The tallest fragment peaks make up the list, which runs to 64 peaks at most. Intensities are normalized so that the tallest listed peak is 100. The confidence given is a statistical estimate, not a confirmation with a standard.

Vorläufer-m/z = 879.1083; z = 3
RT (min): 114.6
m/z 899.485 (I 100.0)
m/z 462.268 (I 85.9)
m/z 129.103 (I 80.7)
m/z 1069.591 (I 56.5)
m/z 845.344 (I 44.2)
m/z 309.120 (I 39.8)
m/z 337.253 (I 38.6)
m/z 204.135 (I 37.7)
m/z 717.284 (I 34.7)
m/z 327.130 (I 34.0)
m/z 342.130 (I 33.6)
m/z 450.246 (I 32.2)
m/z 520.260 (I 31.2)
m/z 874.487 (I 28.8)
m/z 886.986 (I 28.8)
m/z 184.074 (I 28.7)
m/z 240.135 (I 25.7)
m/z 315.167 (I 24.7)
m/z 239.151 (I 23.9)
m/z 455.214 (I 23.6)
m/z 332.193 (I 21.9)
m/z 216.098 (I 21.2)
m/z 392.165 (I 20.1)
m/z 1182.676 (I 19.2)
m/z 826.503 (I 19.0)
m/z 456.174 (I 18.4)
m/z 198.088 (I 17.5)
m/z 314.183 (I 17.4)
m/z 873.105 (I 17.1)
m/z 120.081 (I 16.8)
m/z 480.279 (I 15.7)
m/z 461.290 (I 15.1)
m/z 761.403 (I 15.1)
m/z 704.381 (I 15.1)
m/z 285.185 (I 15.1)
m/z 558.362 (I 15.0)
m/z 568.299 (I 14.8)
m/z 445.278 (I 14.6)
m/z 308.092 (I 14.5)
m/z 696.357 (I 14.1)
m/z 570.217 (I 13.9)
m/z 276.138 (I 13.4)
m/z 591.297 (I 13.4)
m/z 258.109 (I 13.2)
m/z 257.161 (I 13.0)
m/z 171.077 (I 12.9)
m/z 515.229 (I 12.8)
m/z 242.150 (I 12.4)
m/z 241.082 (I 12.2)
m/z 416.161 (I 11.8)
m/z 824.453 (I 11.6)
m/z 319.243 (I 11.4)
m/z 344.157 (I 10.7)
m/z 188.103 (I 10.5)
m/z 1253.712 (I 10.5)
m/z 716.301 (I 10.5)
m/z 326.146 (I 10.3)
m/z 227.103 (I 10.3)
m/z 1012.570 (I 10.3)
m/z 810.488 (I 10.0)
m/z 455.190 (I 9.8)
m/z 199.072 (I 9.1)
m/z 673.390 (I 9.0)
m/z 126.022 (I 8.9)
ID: QSQENFEPFM[Oxidation]KAIGLPEDLIQKG
Estimated confidence: 0.99
Other candidates: none close
Molecular formula: C117H183N29O38S
Calculated monoisotopic mass: 2634.3000 Da
Precursor mass error: +1.2 ppm
Explained intensity: 63%
From protein: Fatty acid-binding protein, liver (Fabp1, P12710)
Position in protein: 10-32
Residues the ladder does not order: Q1-S2, E4-E7, P8-K11, P16-E17, K22-G23
Fragment annotation:
899.485: y(8)+
1069.591: y(10)+
845.344: b(7)-H2O+
204.135: y(2)+
717.284: b(6)-NH3+
327.130: b(3)-NH3+
342.130: PED internal
450.246: y(8)++
520.260: PFM[Oxidation]K internal
886.986: y(16)++
315.167: y(3)-NH3+
455.214: LPED internal
332.193: y(3)+
216.098: b(2)+
392.165: PFM[Oxidation] internal
1182.676: y(11)+
456.174: b(4)-NH3+
198.088: b(2)-H2O+
314.183: y(3)-H2O+
873.105: precursor-H2O+++
120.081: imm(F)
704.381: PFM[Oxidation]KAI internal
558.362: y(5)+
568.299: PEDLI internal
445.278: y(4)+
696.357: PEDLIQ internal
570.217: b(5)-NH3+
276.138: M[Oxidation]K internal
591.297: PFM[Oxidation]KA internal
258.109: QE internal
257.161: QK internal
242.150: IQ internal
344.157: b(3)+
188.103: a(2)+
1253.712: y(12)+
716.301: b(6)-H2O+
326.146: b(3)-H2O+
227.103: EP internal
1012.570: y(9)+
455.190: b(4)-H2O+
199.072: b(2)-NH3+
673.390: y(6)+

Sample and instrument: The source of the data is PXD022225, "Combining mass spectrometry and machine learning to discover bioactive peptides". Taxonomy: Mus musculus. Sample conditions: material: liver; strain: C57BL/KS; genotype: Lepr db/+; health: lean control; time: age 15 weeks. Sample preparation did not include digestion with a protease. Fragmentation type: HCD.